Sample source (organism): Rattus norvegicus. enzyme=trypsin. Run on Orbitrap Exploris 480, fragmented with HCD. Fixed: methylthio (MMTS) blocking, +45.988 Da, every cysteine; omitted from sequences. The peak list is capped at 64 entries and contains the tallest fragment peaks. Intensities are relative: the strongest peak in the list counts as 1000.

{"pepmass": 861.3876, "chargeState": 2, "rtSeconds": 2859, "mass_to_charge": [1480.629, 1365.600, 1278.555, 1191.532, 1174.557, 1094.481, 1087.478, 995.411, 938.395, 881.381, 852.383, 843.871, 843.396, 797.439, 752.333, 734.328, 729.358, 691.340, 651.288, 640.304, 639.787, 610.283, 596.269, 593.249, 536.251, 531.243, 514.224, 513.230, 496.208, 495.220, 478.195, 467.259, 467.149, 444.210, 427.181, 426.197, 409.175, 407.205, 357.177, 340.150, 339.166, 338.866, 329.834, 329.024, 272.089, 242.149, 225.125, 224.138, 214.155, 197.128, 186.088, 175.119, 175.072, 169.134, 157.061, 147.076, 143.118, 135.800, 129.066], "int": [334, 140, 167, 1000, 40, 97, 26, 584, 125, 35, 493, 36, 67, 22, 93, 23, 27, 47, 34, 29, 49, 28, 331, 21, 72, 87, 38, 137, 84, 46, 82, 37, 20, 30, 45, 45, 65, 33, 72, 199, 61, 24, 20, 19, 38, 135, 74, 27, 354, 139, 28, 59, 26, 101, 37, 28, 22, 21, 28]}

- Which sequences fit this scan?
  1. QIDSSPVGGETDEMTR, confident

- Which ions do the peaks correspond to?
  {"1191.532": "y11", "995.411": "y9", "852.383": "precursor-H2O^2+", "214.155": "a2", "1480.629": "y14", "596.269": "y11^2+", "340.150": "b3-NH3", "1278.555": "y12", "1365.600": "y13", "197.128": "internal PV", "513.230": "b5-H2O", "242.149": "b2", "938.395": "y8", "169.134": "internal PV-CO", "1094.481": "y10", "752.333": "y6", "531.243": "b5", "225.125": "b2-NH3", "536.251": "y4", "357.177": "b3", "339.166": "b3-H2O", "175.119": "y1", "639.787": "y12^2+", "427.181": "b4-NH3", "426.197": "b4-H2O", "157.061": "internal SS-H2O", "407.205": "y3", "444.210": "b4", "610.283": "b6-H2O", "147.076": "internal SS-CO", "224.138": "b2-H2O", "175.072": "internal SS"}

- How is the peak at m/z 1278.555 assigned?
  m/z 1278.555 is labelled y12, which refers to the last 12 residues (SPVGGETDEMTR), charge 1+.

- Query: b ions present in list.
  b2, b3, b4 and b5.

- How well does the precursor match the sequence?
  We calculate m/z 861.3860, so the error is +1.9 ppm.